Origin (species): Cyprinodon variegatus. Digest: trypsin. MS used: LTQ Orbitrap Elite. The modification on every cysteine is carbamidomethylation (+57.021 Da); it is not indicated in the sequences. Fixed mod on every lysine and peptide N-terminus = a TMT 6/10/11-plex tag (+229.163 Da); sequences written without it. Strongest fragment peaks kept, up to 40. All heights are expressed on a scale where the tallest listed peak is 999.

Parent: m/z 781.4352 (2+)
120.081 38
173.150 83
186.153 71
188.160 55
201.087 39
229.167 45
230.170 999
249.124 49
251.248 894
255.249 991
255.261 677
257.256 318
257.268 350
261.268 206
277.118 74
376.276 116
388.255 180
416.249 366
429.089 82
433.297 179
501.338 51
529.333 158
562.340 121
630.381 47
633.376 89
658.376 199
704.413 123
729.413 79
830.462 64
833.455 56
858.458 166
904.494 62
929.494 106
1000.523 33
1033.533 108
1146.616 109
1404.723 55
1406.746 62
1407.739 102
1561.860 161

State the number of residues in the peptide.
The peptide is 10 residues long.

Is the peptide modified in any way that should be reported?
No.

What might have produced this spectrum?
{"WIEAEAAEGK": "99%"}

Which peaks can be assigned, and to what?
230.17 whole tag, 416.25 b1, 658.38 b3, 388.26 a1, 433.30 y2, 858.46 b5, 1561.86 precursor, 529.33 b2, 704.41 y5, 562.34 y3, 376.28 y1, 1146.62 y9, 1033.53 y8, 929.49 b6, 633.38 y4, 729.41 b4, 830.46 a5, 904.49 y7, 833.46 y6, 501.34 a2, 630.38 a3, 1000.52 b7

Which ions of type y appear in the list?
y1, y2, y3, y4, y5, y6, y7, y8 and y9.

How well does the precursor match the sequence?
The calculated m/z comes out at 781.4350, for an error of +0.3 ppm.

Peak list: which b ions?
b1, b2, b3, b4, b5, b6 and b7.